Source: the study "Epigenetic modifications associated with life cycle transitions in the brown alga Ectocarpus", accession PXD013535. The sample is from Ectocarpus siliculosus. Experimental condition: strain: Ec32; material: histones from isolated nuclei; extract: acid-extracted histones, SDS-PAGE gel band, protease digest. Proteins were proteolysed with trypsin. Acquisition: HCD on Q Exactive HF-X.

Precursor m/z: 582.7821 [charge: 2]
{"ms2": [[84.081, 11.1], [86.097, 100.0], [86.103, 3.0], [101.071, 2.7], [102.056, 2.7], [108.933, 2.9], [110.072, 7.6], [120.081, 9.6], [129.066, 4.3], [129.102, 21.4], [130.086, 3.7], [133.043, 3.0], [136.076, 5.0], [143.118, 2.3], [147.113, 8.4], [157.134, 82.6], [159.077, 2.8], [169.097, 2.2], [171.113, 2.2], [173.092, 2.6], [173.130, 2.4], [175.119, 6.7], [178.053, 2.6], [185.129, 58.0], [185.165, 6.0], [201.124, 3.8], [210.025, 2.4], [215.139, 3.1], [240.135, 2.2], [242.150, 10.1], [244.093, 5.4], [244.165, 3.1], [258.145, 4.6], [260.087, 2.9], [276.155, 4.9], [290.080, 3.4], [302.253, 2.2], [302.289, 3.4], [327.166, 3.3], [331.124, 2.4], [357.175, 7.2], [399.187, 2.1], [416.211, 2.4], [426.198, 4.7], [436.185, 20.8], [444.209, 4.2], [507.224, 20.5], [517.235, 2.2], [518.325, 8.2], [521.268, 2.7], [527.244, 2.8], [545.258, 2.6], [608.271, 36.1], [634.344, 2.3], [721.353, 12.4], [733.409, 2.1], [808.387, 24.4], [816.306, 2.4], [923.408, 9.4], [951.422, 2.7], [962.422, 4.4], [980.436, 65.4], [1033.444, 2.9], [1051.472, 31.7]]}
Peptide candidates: {"LAGDSLTAC(+57.02)EK": 0.99}
Elemental formula: C47H81N13O19S | Mass error: +0.4 ppm | Matched intensity: 85% | Bonds covered: 10 of 10 | From protein: Long chain acyl-coA synthetase (LACS, D7G3S9) | Position in protein: 185-195 | Protein's organism: Ectocarpus siliculosus | Precursor neutral mass: 1163.550 Da | Termini: one end was not made by the enzyme | Residues whose order the peaks leave open: none
Ions assigned:
147.113 → y1
276.155 → y2
436.185 → y3
507.224 → y4
608.271 → y5
721.353 → y6
808.387 → y7
923.408 → y8
980.436 → y9
1051.472 → y10
185.129 → b2
242.150 → b3
357.175 → b4
444.209 → b5
129.102 → y1-H2O
130.086 → y1-NH3
258.145 → y2-H2O
962.422 → y9-H2O
517.235 → y10-H2O 2+
426.198 → b5-H2O
157.134 → a2
416.211 → a5
101.071 → internal-AG-CO
129.066 → internal-AG
173.092 → internal-TA
173.130 → internal-SL-CO
201.124 → internal-SL
215.139 → internal-LT
244.093 → internal-AGD
260.087 → internal-GDS
290.080 → internal-C(+57.02)E
331.124 → internal-AGDS
84.081 → K-NH3 immonium
86.097 → L/I immonium
102.056 → E immonium
133.043 → C(cam) immonium